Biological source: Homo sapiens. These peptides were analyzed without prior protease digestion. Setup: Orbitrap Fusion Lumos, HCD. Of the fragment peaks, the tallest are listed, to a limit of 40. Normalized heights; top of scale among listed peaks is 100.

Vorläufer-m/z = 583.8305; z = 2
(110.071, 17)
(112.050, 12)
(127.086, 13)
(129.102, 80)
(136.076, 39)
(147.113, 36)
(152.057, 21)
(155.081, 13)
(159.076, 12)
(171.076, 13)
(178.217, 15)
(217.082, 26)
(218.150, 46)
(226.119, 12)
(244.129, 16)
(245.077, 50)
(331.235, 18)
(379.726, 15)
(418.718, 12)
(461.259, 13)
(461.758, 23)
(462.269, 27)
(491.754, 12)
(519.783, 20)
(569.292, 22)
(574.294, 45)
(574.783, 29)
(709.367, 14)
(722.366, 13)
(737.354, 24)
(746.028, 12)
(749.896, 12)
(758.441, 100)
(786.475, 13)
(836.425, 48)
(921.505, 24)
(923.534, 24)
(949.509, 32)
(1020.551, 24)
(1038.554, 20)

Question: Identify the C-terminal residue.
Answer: Residue: lysine (K).

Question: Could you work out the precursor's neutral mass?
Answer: 1165.646 Da, the result of (m/z minus 1.00728) times 2.

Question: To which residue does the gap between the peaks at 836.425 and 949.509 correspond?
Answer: The distance between the peaks is 113.084, which fits the residue mass of leucine or isoleucine (L/I), 113.084.

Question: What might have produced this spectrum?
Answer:
* KDHENIVIAK (prob. 99%)

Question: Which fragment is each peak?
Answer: imm(H) (110.071) | y1-H2O (129.102) | y1 (147.113) | y2 (218.150) | b2-H2O (226.119) | b2 (244.129) | y3 (331.235) | b7^2+ (418.718) | y8^2+ (462.269) | y9^2+ (519.783) | a6 (709.367) | b6 (737.354) | y7 (786.475) | b7 (836.425) | y8 (923.534) | b8 (949.509) | b9 (1020.551) | y9 (1038.554)

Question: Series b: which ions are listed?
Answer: b2, b6, b7, b8 and b9.

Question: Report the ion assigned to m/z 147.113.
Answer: Identity of m/z 147.113: y1 - the last residue (K), charge 1+.

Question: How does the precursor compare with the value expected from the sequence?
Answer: Calculated m/z 583.8300 implies an error of +0.8 ppm.

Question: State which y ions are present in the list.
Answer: y1, y2, y3, y7, y8 and y9.